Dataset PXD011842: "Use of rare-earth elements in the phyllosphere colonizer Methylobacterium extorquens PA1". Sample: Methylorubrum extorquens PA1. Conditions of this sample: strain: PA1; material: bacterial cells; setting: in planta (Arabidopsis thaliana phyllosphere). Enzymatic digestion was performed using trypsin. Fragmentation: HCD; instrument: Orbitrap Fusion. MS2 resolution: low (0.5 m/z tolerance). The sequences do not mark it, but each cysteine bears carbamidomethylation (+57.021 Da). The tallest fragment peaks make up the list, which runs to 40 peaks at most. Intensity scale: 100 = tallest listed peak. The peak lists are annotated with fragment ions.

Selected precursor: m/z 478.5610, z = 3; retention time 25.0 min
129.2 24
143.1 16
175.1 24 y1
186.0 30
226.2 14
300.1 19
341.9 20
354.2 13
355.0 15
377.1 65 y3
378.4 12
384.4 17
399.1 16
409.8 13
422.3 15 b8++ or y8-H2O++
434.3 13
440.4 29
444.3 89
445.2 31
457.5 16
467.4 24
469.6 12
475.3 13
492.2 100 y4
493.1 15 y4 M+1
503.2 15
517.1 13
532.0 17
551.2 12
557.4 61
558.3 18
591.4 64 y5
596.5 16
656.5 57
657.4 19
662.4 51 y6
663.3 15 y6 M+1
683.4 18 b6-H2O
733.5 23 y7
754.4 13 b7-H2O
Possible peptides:
1. EKEADQAAVDAMR	0.99
Explained intensity: 38%
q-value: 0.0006
Source protein: Fructose-1,6-bisphosphatase (glpX, A0A1S1NZH6)
Protein positions: 41-53
Taxon: Methylorubrum extorquens
Precursor neutral mass: 1432.661 Da
Residues the ladder does not order: E1-Q6, A11-M12